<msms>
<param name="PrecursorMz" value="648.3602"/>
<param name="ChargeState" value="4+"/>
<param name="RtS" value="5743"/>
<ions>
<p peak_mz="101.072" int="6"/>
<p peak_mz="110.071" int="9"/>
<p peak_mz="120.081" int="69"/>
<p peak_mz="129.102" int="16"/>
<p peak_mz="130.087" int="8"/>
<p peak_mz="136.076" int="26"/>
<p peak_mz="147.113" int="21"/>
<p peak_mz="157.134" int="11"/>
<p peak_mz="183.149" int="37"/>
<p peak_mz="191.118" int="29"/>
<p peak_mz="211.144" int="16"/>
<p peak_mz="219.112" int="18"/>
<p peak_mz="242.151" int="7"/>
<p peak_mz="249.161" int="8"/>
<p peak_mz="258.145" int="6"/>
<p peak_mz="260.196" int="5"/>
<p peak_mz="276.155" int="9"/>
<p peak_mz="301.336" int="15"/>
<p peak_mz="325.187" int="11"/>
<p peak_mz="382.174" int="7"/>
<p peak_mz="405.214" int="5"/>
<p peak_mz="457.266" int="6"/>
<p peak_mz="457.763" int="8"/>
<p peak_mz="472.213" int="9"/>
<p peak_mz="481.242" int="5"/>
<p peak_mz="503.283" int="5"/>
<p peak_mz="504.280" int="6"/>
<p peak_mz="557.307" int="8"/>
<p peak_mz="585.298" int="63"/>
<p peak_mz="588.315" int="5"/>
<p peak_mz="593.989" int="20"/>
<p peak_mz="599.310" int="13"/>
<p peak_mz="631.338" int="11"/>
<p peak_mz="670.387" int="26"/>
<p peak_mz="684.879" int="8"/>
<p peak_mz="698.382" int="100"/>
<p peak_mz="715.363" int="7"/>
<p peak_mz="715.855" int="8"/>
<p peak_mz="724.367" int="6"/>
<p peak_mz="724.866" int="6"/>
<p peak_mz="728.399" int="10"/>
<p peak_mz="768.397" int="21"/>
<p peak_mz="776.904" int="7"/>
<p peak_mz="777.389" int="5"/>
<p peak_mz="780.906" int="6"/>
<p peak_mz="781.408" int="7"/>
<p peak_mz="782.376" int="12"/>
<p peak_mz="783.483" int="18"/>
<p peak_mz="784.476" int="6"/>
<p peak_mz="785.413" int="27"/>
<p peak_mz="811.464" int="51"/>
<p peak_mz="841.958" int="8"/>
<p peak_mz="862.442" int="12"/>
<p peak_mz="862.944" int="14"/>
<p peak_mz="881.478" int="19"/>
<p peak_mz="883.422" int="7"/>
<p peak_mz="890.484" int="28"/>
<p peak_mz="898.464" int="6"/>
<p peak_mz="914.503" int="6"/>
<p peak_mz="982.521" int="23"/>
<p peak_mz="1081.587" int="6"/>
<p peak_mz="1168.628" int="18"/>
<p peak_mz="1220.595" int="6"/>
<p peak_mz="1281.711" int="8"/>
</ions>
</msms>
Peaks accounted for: [(147.113, "y1 +K"), (260.196, "y2 +L"), (503.283, "y4 +DQ"), (631.338, "y5 +Q"), (768.397, "y6 +H"), (881.478, "y7 +L"), (982.521, "y8 +T"), (1081.587, "y9 +V"), (1168.628, "y10 +S"), (1281.711, "y11 +L"), (684.879, "y12^2 +S"), (728.399, "y13^2 +S"), (785.413, "y14^2 +N"), (841.958, "y15^2 +I"), (890.484, "y16^2 +P"), (593.989, "y16^3"), (472.213, "b4"), (585.298, "b5 +L"), (698.382, "b6 +I"), (811.464, "b7 +L"), (129.102, "y1-H2O"), (130.087, "y1-NH3"), (776.904, "y14-NH3^2"), (557.307, "a5"), (670.387, "a6"), (183.149, "int(LP-CO)"), (211.144, "int(LP)"), (242.151, "int(QL)"), (325.187, "int(PIN)"), (101.072, "imm. Q"), (110.071, "imm. H")]
Ranking:
* RDEALILPINSSLSVTLHQDQLK	0.99
PTMs: none; Backbone bonds with an ion: 18 of 22; Source protein: Diphosphomevalonate decarboxylase (Mvd, Q99JF5); Organism: Mus musculus; Stretches of unproven order: R1-A4, D20-Q21

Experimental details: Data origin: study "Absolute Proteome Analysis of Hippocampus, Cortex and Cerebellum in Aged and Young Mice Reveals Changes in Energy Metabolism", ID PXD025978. Taxonomy: Mus musculus. Conditions of this sample: strain: C57BL/10J; extract: SDS lysate, MED FASP LysC and trypsin digest. Peptides were produced with trypsin as the protease. Acquired on Q Exactive HF with HCD.